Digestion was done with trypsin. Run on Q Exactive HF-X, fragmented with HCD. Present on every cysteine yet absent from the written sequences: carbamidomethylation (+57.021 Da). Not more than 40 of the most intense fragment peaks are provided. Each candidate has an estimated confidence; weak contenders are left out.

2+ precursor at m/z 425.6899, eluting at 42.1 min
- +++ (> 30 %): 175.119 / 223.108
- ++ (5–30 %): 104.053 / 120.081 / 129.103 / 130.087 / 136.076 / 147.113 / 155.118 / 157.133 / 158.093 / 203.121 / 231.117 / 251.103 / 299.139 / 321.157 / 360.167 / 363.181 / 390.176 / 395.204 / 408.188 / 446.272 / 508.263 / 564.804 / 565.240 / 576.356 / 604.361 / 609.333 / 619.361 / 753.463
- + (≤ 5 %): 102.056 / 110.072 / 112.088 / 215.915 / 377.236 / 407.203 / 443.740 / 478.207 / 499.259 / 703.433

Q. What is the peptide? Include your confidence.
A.
* DGLSDMGR	secure

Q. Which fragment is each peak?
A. 104.05 -> imm M, 112.09 -> imm R-NH3, 158.09 -> y(1)-NH3, 175.12 -> y(1), 363.18 -> y(3), 478.21 -> y(4), 565.24 -> y(5)

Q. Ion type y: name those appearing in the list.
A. y1, y3, y4 and y5.

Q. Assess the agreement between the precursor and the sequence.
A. m/z calculated: 425.6898. Resulting error: +0.2 ppm.

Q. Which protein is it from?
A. Rab15 effector protein (Rep15, Q9D7T1), residues 217 to 224.